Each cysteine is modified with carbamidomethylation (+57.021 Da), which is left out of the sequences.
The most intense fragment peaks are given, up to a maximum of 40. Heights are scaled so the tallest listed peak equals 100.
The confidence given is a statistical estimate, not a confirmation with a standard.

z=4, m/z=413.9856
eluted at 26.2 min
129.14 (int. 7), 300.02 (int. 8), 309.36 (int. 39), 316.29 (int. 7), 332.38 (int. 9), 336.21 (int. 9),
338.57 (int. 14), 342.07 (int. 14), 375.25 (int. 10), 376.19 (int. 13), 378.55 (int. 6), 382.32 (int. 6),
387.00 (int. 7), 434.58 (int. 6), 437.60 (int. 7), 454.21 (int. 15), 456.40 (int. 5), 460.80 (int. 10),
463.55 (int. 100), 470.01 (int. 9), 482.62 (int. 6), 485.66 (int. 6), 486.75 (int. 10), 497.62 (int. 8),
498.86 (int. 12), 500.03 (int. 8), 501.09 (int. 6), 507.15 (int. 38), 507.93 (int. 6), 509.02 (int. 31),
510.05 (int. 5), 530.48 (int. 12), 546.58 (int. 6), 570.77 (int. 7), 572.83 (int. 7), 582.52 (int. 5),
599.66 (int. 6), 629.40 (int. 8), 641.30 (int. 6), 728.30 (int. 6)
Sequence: KITIGQSPTEKGHTR
Confidence: firm
Lower-ranked matches: none found
Chemical formula: C70H121N23O23
Calculated monoisotopic mass: 1651.9006 Da
Precursor error: +7.7 ppm
Explained intensity: 51%
Bonds covered: 6 of 14
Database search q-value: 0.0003
Protein: C-1-tetrahydrofolate synthase, cytoplasmic (Mthfd1, Q922D8)
Location: 543-557
Measured neutral mass: 1651.913 Da
Peak labels:
  309.36 y8+++
  338.57 y9+++
  456.40 b4
  463.55 y8++
  470.01 y4
  507.15 y9++
  509.02 y14+++
  570.77 y10++
  641.30 b6
  728.30 b7

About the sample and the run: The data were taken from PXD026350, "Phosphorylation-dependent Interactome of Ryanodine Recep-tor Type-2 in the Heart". Taxonomy: Mus musculus. The study maps proteins that bind the cardiac ryanodine receptor RyR2 in mouse ventricles and asks how phosphorylation at serine 2814 changes these interactions. Wild-type ventricular lysates were pulled down with anti-RyR2 antibody, IgG isotype control or beads only. Parallel anti-RyR2 pull-downs were done from wild-type, S2814A (non-phosphorylatable) and S2814D (phosphomimetic) knock-in mice. Recorded for this sample: material: heart ventricle lysate. The digest was prepared with trypsin. Mass spectrometer: LTQ Orbitrap Discovery. Fragmentation method: CID. The fragment scans are low resolution (about ±0.5 m/z).